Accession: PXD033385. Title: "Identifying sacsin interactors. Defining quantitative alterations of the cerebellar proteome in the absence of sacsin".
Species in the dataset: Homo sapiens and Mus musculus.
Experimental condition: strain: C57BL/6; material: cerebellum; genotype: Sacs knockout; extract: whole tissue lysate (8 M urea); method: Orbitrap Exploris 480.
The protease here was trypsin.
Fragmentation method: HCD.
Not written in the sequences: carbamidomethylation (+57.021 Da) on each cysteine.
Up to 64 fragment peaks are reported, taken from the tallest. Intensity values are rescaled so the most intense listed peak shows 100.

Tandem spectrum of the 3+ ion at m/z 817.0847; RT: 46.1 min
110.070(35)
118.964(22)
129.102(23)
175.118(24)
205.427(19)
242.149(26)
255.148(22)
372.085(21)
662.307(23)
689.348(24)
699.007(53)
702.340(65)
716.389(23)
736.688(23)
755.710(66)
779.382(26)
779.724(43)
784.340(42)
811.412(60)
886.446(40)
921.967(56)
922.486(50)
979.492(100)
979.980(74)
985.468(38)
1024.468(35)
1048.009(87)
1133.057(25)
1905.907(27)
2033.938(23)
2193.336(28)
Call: LAGLHDAILRMPHGYDTQVGER
Confidence: 90%
Mods: none
Precursor error: -0.4 ppm
Intensity explained: 47%
Bonds covered: 9 of 21
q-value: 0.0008
Neutral mass: 2448.232 Da
Interpreted peaks: 979.492 y17++, 1048.009 y18++, 755.710 y20+++, 811.412 precursor-NH3+++, 921.967 y16++, 886.446 y15++, 1024.468 y9, 110.070 imm(H), 242.149 b3, 1133.057 y20++, 175.118 y1, 689.348 y6